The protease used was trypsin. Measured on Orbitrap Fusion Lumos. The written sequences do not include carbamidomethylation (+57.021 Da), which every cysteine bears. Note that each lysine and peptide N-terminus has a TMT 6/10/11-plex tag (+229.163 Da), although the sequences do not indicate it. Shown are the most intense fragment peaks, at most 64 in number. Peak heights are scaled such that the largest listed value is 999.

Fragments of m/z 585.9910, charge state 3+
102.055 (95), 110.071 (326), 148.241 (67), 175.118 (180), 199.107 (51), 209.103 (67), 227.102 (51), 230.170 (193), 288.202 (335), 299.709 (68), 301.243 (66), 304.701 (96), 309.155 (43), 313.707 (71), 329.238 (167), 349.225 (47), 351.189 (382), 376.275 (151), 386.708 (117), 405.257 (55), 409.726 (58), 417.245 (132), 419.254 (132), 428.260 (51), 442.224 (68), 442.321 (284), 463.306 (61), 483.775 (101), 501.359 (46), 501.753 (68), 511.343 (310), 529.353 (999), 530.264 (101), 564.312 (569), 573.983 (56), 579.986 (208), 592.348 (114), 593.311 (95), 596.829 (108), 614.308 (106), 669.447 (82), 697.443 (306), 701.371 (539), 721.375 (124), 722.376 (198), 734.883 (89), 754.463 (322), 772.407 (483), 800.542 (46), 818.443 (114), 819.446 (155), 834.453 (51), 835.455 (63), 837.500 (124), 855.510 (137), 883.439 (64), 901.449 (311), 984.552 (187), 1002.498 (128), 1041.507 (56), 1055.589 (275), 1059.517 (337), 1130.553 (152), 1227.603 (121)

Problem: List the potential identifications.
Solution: VLSPAGTEAHFELR (99%)

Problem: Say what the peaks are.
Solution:
175.118: y1
288.202: y2
417.245: y3
564.312: y4
701.371: y5
351.189: y5++
772.407: y6
386.708: y6++
901.449: y7
1002.498: y8
501.753: y8++
1059.517: y9
530.264: y9++
1130.553: y10
1227.603: y11
614.308: y11++
329.238: b1
442.321: b2
529.353: b3
697.443: b5
754.463: b6
855.510: b7
984.552: b8
1055.589: b9
596.829: b10++
734.883: b12++
883.439: y7-H2O
442.224: y7-H2O++
1041.507: y9-H2O
511.343: b3-H2O
837.500: b7-H2O
301.243: a1
501.359: a3
669.447: a5
579.986: prec-H2O+++
209.103: int(AH)
102.055: immonium E
110.071: immonium H
230.170: cleaved tag